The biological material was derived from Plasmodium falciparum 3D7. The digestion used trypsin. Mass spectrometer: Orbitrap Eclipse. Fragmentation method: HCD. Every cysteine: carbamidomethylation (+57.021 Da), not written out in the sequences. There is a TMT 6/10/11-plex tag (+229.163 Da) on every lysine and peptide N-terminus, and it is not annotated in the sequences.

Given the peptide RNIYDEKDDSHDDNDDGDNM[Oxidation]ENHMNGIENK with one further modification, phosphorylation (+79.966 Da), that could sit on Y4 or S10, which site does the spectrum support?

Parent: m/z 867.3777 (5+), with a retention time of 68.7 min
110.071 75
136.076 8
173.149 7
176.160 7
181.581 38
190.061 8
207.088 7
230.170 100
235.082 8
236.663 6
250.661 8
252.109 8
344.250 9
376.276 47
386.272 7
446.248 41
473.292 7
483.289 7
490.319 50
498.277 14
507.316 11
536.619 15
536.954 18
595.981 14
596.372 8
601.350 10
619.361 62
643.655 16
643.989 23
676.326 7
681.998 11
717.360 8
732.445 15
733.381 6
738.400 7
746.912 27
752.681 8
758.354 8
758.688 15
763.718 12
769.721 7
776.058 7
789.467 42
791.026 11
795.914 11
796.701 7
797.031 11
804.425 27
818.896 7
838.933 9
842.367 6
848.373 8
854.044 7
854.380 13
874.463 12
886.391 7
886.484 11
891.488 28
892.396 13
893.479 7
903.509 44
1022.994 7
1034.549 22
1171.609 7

On the basis of b5^2 at 446.248, b8^2 at 746.912 and b5 at 891.488, the site that fits is S10, not Y4. S10 is the modified position, so the peptide reads RNIYDEKDDS[Phospho]HDDNDDGDNM[Oxidation]ENHMNGIENK.

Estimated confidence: 99%
Ion assignments:
y1	376.276
y2	490.319
y3	619.361
y4	732.445
y5	789.467
y6	903.509
y7	1034.549
y8	1171.609
b1	386.272
b2^2	250.661
b5	891.488
b5^2	446.248
b8^2	746.912
b8^3	498.277
b9^2	804.425
b9^3	536.619
y2-NH3	473.292
y3-H2O	601.350
y6-NH3	886.484
b2-NH3	483.289
b3-NH3	596.372
b5-NH3	874.463
b8-NH3^2	738.400
b9-NH3^2	795.914
b10-H3PO4^2	838.933
internal NH	252.109
internal DEKD	717.360
imm(H)	110.071
imm(Y)	136.076
cleaved tag	230.170
b9^3 isotope	536.954